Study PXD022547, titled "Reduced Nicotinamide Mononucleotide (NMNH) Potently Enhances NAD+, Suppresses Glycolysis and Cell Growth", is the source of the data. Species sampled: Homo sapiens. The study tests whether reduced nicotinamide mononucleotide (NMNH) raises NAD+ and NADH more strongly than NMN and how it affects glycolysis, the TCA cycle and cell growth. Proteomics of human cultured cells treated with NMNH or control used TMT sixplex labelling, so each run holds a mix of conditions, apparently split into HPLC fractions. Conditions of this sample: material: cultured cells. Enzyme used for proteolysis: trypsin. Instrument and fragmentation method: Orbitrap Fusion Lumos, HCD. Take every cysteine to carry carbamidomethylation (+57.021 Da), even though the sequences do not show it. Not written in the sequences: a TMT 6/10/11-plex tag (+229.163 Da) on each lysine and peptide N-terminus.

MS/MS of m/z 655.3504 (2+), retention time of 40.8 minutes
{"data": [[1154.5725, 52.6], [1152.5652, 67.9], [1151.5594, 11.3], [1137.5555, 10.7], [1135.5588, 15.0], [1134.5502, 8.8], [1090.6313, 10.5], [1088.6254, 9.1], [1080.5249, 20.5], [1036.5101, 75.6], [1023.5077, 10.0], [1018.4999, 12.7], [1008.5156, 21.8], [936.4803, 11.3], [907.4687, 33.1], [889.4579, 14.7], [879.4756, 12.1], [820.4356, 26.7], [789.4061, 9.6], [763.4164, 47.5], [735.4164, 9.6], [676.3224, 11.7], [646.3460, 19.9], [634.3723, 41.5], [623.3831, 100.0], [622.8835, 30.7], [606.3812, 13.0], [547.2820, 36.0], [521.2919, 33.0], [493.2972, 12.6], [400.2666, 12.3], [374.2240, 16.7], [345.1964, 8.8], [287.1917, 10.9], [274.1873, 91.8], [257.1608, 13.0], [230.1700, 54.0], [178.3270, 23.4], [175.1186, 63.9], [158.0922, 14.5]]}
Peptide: GSFLEGSEVR
Chance of being right: 0.99
Mods: only the fixed ones | Monoisotopic mass: 1308.6877 Da | Precursor mass error: -1.1 ppm | Backbone bonds with an ion: 9 of 9 | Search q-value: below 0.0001 | Protein match: Eukaryotic translation initiation factor 2D (EIF2D, P41214) | Organism: Homo sapiens | Neutral mass: 1308.686 Da | Order taken from the database: none
Fragment matches: y1-NH3 at 158.0922, y1 at 175.1186, intact tag at 230.1700, y2-NH3 at 257.1608, y2 at 274.1873, b1 at 287.1917, b2 at 374.2240, a3 at 493.2972, b3 at 521.2919, y5 at 547.2820, a4 at 606.3812, b4 at 634.3723, parent-H2O 2+ at 646.3460, y6 at 676.3224, a5 at 735.4164, b5 at 763.4164, y7 at 789.4061, b6 at 820.4356, a7 at 879.4756, b7-H2O at 889.4579, b7 at 907.4687, y8 at 936.4803, a8 at 1008.5156, b8-H2O at 1018.4999, y9 at 1023.5077, b8 at 1036.5101